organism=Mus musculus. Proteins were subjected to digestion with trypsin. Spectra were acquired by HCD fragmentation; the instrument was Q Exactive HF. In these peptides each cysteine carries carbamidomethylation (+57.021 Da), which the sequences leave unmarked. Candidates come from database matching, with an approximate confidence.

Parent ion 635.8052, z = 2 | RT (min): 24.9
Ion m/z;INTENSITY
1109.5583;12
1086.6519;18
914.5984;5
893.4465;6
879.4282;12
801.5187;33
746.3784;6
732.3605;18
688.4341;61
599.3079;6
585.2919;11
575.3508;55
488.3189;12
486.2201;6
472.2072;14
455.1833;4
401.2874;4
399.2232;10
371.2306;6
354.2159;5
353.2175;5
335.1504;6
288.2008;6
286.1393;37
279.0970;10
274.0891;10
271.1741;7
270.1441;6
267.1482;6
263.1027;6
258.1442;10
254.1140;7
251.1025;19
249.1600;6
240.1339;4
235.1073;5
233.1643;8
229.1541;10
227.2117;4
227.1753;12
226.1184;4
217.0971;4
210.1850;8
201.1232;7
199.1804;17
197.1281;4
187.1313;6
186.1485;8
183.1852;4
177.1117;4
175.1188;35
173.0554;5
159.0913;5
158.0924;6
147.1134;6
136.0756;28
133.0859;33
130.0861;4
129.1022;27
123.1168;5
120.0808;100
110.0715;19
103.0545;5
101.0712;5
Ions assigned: 175.1188 [y1], 335.1504 [y2], 472.2072 [y3], 585.2919 [y4], 732.3605 [y5], 879.4282 [y6], 279.0970 [b2], 158.0924 [y1-NH3], 455.1833 [y3-NH3], 251.1025 [a2], 110.0715 [imm. H], 120.0808 [imm. F], 136.0756 [imm. Y]
Top candidate: DYLFFIHCR
Match probability: 99%
Modified residues: only the fixed ones | Elemental formula: C60H83N15O14S | Mass error: -0.5 ppm | Share of listed intensity explained: 34% | Cleavages seen: 7 of 8 | Protein's organism: Mus musculus